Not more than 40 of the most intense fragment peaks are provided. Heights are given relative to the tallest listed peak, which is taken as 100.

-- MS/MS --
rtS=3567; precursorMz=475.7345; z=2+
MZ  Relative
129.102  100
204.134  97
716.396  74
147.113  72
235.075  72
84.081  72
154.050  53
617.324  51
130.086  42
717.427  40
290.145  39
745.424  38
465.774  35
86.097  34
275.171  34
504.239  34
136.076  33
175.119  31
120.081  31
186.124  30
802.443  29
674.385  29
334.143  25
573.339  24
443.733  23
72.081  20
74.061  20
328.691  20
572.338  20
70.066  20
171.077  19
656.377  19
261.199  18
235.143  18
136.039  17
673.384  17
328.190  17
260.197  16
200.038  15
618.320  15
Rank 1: SM(+15.99)VLVDDR - 99%
Modified residues: oxidation on M2
Calculated mass: 949.4539 Da
Mass error: +0.6 ppm
Backbone bonds with an ion: 5 of 7
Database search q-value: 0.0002
Measured neutral mass: 949.454 Da
Ion assignments: 72.081 is imm V; 86.097 is imm L/I; 171.077 is b2-CH4SO+; 175.119 is y1+; 235.075 is b2+; 290.145 is y2+; 334.143 is b3+; 443.733 is p-CH4SO++; 504.239 is y4+; 617.324 is y5+; 716.396 is y6+

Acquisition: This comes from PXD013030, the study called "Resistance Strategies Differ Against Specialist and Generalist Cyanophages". Sample conditions: organism: Synechococcus; treatment: uninfected. Peptides were generated by digestion with trypsin. Peptides were fragmented with HCD and the spectra were recorded on Q Exactive.